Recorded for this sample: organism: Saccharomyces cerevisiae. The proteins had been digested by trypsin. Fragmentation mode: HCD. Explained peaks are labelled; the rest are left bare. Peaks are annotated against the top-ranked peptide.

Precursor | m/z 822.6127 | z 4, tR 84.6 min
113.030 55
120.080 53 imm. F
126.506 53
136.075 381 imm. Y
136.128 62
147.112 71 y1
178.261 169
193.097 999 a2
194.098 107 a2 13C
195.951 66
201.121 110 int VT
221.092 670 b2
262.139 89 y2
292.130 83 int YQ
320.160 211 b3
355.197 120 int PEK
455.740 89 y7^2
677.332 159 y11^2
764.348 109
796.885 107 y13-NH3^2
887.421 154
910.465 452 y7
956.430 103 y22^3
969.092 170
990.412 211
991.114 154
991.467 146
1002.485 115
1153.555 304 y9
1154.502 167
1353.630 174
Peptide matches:
- GYVTDM(+15.99)QHYQEM(+15.99)YQQSINEPEKFFDK - 90%
Elemental formula: C145H207N35O49S2
Theoretical neutral mass: 3286.4223 Da
Precursor mass error: -0.2 ppm
Intensity explained: 69%
Neutral mass: 3286.422 Da
Order not shown by the fragments: G1-Y2, D5-Q15, S16-I17, N18-E19, P20-F24